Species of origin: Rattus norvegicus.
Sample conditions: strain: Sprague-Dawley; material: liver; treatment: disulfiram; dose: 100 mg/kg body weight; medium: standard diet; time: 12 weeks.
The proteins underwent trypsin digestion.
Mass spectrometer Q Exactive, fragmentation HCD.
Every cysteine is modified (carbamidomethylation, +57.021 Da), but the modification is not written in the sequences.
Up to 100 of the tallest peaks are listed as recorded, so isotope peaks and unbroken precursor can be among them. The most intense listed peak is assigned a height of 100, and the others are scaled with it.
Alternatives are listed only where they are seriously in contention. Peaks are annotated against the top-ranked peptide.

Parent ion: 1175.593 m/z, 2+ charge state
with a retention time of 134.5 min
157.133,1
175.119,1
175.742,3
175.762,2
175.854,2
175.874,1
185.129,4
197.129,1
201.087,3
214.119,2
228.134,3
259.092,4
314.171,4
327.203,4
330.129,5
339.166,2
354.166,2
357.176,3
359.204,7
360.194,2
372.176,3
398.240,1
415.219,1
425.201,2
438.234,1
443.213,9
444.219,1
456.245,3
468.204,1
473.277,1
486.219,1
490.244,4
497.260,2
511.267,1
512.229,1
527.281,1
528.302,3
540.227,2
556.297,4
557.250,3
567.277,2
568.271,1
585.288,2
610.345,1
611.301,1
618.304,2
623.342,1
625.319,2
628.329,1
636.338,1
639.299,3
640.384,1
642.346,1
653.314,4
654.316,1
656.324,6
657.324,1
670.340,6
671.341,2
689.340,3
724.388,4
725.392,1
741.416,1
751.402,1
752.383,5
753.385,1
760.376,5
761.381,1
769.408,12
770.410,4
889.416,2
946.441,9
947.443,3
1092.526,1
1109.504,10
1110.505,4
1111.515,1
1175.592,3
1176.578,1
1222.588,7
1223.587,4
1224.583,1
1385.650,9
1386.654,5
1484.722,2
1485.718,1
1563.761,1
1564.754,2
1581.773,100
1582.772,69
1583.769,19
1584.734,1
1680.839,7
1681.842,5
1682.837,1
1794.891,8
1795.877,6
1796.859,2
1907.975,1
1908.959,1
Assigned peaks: 175.119: y1+ +R, 359.204: y3+ +PS, 490.244: y4+ +M, 618.304: y5+ +Q, 689.340: y6+ +A, 760.376: y7+ +A, 889.416: y8+ +E, 946.441: y9+ +G, 1109.504: y10+ +Y, 1222.588: y11+ +L, 1385.650: y12+ +Y, 1484.722: y13+ +V, 1581.773: y14+ +P, 1680.839: y15+ +V, 1794.891: y16+ +N, 1907.975: y17+ +L, 185.129: b2+ +LA, 314.171: b3+ +E, 443.213: b4+ +E, 556.297: b5+ +L, 670.340: b6+ +N, 769.408: b7+ +V, 1563.761: y14-H2O+, 1564.754: y14-NH3+, 425.201: b4-H2O+, 653.314: b6-NH3+, 751.402: b7-H2O+, 752.383: b7-NH3+, 157.133: a2+, 415.219: a4+, 528.302: a5+, 642.346: a6+, 741.416: a7+, 1175.592: prec++, 197.129: internal VP, 201.087: internal AE, 214.119: internal NV, 228.134: internal LN, 259.092: internal EE, 327.203: internal LNV, 330.129: internal AEE, 339.166: internal ELN-H2O, 354.166: internal EEL-H2O, 357.176: internal ELN, 360.194: internal PVY, 372.176: internal EEL, 456.245: internal ELNV, 473.277: internal PVYL, 486.219: internal EELN, 636.338: internal PVYLY, 444.219: b4+ isotope, 654.316: b6-NH3+ isotope, 671.341: b6+ isotope, 753.385: b7-NH3+ isotope, 761.381: y7+ isotope, 770.410: b7+ isotope, 947.443: y9+ isotope, 1110.505: y10+ isotope, 1111.515: y10+ 2nd isotope, 1223.587: y11+ isotope, 1224.583: y11+ 2nd isotope, 1386.654: y12+ isotope, 1485.718: y13+ isotope, 1582.772: y14+ isotope, 1583.769: y14+ 2nd isotope, 1681.842: y15+ isotope, 1682.837: y15+ 2nd isotope
Peptide: LAEELNVPVYLYGEAAQMPSR, secure
Modifications: none
Matched intensity: 86%
Backbone bonds with an ion: 18 of 20
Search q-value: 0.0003
Source protein: Formimidoyltransferase-cyclodeaminase (Ftcd, O88618)
Organism: Rattus norvegicus
Order not shown by the fragments: L1-A2, P19-S20